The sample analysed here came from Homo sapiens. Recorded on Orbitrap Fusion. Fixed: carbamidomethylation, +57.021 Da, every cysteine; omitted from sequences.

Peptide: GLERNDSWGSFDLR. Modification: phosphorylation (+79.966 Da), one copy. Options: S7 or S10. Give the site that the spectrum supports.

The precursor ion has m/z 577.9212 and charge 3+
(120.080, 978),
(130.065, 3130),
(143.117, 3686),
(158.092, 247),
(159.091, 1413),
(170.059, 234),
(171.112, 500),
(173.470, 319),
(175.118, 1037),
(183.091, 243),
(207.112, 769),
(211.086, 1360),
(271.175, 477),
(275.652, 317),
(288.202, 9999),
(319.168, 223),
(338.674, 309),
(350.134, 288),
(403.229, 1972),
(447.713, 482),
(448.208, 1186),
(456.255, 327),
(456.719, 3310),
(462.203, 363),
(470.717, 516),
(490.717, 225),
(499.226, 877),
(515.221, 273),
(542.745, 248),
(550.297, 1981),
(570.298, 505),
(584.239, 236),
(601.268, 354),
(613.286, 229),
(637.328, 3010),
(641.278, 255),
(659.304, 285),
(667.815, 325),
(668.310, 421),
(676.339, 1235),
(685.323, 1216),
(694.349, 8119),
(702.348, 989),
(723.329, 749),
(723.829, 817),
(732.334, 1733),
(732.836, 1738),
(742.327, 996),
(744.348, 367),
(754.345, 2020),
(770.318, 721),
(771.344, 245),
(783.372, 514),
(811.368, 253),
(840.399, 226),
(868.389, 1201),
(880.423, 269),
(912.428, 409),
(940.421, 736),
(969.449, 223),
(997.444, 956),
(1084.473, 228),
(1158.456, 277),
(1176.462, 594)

The location is S7: GLERNDS(+79.97)WGSFDLR. The modification must be on S7, not on S10, to fit y5 at 637.328, y6 at 694.349 and y7 at 880.423.

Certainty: secure
Annotated peaks: 288.202 -> y2 | 694.349 -> y6 | 143.117 -> a2 | 637.328 -> y5 | 754.345 -> b7-H3PO4 | 550.297 -> y4 | 403.229 -> y3 | 732.836 -> y12-H3PO4²⁺ 13C | 732.334 -> y12-H3PO4²⁺ | 159.091 -> immonium W | 676.339 -> y6-H2O | 685.323 -> b6 | 175.118 -> y1 | 120.080 -> immonium F | 997.444 -> b9-H3PO4 | 499.226 -> b9-H3PO4²⁺ | 940.421 -> b8-H3PO4 | 770.318 -> b13-H2O²⁺ | 470.717 -> b8-H3PO4²⁺ | 570.298 -> b5 | 171.112 -> b2 | 271.175 -> y2-NH3 | 668.310 -> y11-H3PO4²⁺ 13C | 456.255 -> b4 | 667.815 -> y11-H3PO4²⁺ | 275.652 -> y4²⁺ | 338.674 -> y6-H2O²⁺ | 350.134 -> int. SFD | 515.221 -> int. ERND | 880.423 -> y7 | 542.745 -> b10-H3PO4²⁺ | 158.092 -> y1-NH3 | 1084.473 -> b10-H3PO4 | 319.168 -> y5²⁺